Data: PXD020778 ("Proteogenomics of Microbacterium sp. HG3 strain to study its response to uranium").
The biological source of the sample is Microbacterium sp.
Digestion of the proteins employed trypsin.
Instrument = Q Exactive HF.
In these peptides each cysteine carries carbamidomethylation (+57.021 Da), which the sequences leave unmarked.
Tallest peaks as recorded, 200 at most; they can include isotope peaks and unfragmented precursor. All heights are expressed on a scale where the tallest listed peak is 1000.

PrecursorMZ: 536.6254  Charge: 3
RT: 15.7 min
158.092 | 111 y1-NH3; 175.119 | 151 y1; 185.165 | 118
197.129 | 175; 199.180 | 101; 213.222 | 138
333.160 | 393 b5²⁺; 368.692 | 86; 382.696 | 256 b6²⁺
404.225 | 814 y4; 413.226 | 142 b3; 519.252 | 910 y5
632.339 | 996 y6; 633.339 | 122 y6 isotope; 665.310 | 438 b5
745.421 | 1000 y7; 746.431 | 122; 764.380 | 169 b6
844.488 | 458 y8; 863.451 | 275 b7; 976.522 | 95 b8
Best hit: RQQHDVVIIDTAGR
Conf.: 99%
Modified residues: none
Precursor mass error: +0.3 ppm
Share of listed intensity explained: 90%
Cleavages seen: 8 of 13
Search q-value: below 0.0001
From protein: Signal recognition particle protein (ffh, A0AAD3ZZP9)
Measured neutral mass: 1606.854 Da